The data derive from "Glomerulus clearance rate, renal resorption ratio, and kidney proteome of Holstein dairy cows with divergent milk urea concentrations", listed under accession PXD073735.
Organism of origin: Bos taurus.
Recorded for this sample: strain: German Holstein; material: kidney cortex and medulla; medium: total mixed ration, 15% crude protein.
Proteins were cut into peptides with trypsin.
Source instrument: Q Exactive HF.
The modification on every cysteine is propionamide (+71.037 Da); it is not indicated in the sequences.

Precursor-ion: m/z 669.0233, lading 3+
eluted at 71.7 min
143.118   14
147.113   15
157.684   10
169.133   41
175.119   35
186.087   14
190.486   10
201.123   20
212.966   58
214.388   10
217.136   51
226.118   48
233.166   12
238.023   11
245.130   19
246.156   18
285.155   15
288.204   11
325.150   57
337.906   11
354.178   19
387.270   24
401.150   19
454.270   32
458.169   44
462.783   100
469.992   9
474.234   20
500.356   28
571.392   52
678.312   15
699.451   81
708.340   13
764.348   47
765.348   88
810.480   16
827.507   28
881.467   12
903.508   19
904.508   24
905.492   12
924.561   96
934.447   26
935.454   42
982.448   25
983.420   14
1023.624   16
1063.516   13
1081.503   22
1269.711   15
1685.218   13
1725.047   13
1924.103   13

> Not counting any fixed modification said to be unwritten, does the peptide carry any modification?
Yes, the following: deamidation on N7.

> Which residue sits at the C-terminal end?
Arginine, i.e. R.

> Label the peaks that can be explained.
y(1) 175.119 | y(2) 288.204 | y(3) 387.270 | y(4) 500.356 | y(5) 571.392 | y(6) 699.451 | y(7) 827.507 | y(8) 924.561 | y(8)++ 462.783 | y(9) 1023.624 | y(11) 1269.711 | b(2) 245.130 | b(8) 982.448 | b(9) 1081.503 | y(7)-NH3 810.480 | y(8)-NH3++ 454.270 | a(2) 217.136 | int. PQ 226.118 | int. PQQ 354.178 | int. KN[Deamidated]MV 474.234

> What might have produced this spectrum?
IMESFKN[Deamidated]MVPQQALVIR (confidence 90%)

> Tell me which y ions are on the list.
y1, y2, y3, y4, y5, y6, y7, y8, y9 and y11.

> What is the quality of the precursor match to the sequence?
A theoretical m/z of 669.0252 puts the error at -2.8 ppm.

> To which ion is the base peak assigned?
m/z 462.783, ion y(8)++, the last 8 residues (PQQALVIR), charge 2+.